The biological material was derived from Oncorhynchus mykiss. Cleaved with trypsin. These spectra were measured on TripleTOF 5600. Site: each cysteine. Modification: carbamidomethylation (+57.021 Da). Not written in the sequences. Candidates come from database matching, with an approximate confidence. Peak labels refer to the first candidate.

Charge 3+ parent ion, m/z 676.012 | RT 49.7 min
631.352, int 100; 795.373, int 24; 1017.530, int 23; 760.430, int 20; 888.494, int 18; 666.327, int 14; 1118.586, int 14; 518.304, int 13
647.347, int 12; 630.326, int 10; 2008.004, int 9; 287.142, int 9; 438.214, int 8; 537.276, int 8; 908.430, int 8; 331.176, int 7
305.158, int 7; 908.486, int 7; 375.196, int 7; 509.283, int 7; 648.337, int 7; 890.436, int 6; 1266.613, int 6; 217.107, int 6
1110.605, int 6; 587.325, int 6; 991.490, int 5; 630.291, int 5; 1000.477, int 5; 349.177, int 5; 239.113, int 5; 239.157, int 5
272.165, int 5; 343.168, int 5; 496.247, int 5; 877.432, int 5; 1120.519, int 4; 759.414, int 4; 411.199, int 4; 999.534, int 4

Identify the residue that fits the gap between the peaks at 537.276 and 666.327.
That is a gap of 129.051, so it matches glutamate (E) (residue mass 129.043).

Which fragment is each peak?
518.30	y(4)
647.35	y(5) +E
760.43	y(6) +L
888.49	y(7) +Q
1017.53	y(8) +E
1118.59	y(9) +T
239.11	b(2) +HT
438.21	b(4) +QA
537.28	b(5) +V
666.33	b(6) +E
795.37	b(7) +E
908.43	b(8) +L
1266.61	b(11) +TEQ
630.33	y(5)-NH3
999.53	y(8)-H2O
890.44	b(8)-H2O
991.49	b(9)-H2O
496.25	b(9)-H2O(2+)
1120.52	b(10)-H2O
509.28	a(5)

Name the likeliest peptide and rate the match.
HTQAVEELTEQLEQSKR, probability 99%

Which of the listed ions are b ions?
b2, b4, b5, b6, b7, b8 and b11.

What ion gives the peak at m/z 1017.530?
m/z: 1017.530 | Ion: y(8) | Description: the last 8 residues (EQLEQSKR), charge 1+

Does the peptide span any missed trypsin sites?
Yes, 1; the enzyme did not cut after K16.

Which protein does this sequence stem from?
Myosin motor domain-containing protein (GSONMT00015812001, A0A060XNK2), residues 1265 to 1281 (shared; other genes: 3).